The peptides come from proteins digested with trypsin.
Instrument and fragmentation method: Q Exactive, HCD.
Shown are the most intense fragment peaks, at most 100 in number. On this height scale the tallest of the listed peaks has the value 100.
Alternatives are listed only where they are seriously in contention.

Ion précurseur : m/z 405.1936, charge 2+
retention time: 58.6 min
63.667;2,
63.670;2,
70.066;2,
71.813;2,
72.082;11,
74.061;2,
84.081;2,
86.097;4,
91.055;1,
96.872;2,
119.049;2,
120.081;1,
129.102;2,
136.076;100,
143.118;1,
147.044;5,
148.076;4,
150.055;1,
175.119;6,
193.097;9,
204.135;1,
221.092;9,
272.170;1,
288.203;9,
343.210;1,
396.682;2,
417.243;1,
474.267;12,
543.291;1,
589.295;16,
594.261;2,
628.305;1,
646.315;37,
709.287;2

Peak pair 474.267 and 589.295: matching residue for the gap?
A residue mass of 115.027, that of asparagine (N) with deamidation, matches the observed gap of 115.028.

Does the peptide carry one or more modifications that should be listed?
The answer is yes: deamidation on N3.

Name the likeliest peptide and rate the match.
#1 YGN[Deamidated]GEIR	near certain, 99%

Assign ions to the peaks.
y1 at 175.119; y2 at 288.203; y3 at 417.243; y4 at 474.267; y5 at 589.295; y6 at 646.315; b2 at 221.092; y6-H2O at 628.305; a2 at 193.097; parent-NH3++ at 396.682; Imm-L/I at 86.097; Imm-Y at 136.076

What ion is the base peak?
m/z 136.076, ion Imm-Y, the immonium ion of tyrosine.

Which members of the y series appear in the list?
y1, y2, y3, y4, y5 and y6.

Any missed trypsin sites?
Count: 0.

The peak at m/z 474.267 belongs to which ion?
m/z 474.267 is assigned as y4, that is, the last 4 residues (GEIR), charge 1+.